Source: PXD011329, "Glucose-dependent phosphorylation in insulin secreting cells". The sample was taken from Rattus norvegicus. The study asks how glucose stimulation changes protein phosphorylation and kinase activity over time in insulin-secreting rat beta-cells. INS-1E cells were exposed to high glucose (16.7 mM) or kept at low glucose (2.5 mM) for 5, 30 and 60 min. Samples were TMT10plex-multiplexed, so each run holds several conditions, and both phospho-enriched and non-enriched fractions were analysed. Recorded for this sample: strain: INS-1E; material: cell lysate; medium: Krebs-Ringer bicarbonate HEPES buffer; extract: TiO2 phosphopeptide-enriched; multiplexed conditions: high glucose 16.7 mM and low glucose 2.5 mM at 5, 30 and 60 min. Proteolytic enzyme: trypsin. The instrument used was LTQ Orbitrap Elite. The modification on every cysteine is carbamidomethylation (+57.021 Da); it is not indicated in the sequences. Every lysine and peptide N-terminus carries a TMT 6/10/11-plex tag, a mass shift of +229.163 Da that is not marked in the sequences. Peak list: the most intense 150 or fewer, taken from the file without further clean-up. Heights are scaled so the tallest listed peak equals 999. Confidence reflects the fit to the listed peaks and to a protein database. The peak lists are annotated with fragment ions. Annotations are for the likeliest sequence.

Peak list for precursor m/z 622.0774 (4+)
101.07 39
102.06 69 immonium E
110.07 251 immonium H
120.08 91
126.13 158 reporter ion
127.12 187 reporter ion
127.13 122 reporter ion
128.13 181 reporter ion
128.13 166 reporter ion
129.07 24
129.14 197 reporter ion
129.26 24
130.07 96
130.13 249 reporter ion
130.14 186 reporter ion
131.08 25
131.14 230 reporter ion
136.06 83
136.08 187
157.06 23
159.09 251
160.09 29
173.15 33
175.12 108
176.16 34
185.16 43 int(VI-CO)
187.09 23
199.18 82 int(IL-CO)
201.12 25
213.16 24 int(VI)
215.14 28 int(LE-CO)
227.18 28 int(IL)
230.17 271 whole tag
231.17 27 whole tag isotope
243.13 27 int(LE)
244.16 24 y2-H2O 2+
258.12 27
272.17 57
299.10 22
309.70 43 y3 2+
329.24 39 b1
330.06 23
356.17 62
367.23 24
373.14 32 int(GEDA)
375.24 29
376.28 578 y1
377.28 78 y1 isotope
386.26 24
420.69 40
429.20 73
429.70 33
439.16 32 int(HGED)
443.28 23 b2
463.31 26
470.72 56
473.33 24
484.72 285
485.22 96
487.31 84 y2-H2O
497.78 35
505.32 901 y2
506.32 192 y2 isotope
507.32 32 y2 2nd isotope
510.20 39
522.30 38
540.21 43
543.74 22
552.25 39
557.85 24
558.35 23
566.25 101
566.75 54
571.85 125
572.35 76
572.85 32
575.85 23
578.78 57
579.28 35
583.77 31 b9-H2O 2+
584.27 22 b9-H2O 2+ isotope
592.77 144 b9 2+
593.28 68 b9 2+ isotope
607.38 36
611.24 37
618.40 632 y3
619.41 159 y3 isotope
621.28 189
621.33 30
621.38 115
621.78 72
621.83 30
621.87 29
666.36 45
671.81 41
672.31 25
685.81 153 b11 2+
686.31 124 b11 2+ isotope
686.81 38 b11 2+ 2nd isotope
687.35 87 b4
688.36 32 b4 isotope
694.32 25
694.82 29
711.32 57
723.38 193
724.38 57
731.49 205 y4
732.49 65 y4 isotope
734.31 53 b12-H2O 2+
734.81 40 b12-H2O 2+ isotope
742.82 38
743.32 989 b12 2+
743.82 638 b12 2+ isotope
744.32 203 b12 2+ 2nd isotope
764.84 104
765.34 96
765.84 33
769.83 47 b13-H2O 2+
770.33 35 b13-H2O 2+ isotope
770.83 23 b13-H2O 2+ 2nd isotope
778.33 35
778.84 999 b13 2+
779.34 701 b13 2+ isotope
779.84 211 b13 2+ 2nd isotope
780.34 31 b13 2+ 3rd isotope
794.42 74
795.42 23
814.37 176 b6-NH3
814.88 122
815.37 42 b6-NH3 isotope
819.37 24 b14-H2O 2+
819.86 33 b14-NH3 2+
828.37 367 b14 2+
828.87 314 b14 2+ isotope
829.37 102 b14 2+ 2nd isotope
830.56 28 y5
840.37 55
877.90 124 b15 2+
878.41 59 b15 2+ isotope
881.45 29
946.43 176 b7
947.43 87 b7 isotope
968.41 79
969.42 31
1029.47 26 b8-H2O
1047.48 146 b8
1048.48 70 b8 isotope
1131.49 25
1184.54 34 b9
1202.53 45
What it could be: {"VNEDSGDTHGEDAVVILEK": "99%"}
Mods: only the fixed ones; Matched intensity: 73%; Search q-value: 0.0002; Observed mass: 2484.280 Da; Residues the ladder does not order: E3-D4, S5-D7, G10-E11